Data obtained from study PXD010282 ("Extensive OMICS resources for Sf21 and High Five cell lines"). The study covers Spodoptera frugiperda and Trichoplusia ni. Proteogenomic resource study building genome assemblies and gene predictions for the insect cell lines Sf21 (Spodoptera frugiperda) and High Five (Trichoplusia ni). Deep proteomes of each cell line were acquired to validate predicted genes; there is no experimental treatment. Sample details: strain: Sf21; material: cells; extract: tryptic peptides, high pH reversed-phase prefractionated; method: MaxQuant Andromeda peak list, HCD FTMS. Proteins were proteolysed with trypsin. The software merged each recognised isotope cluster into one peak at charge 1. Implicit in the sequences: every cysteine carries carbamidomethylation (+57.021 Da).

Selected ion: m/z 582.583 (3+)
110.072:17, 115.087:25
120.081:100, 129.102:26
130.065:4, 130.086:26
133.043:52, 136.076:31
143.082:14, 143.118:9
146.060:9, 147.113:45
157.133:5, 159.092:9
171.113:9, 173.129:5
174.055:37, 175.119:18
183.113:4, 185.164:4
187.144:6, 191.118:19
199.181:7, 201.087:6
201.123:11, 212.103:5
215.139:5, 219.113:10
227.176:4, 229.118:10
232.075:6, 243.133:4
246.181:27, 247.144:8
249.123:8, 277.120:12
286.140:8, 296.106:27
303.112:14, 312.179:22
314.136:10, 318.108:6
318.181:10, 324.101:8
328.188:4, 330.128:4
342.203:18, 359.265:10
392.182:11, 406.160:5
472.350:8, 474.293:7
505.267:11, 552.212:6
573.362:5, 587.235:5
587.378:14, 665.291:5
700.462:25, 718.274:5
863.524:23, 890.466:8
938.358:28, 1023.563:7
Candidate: FAFEEAIGYMCDHR (60%)
Peak annotations: 110.072 = immonium H; 120.081 = immonium F; 133.043 = immonium C(cam); 136.076 = immonium Y; 175.119 = y1; 191.118 = a2; 219.113 = b2; 312.179 = y2; 330.128 = internal EEA; 406.160 = internal FEE; 587.235 = y4; 718.274 = y5; 938.358 = y7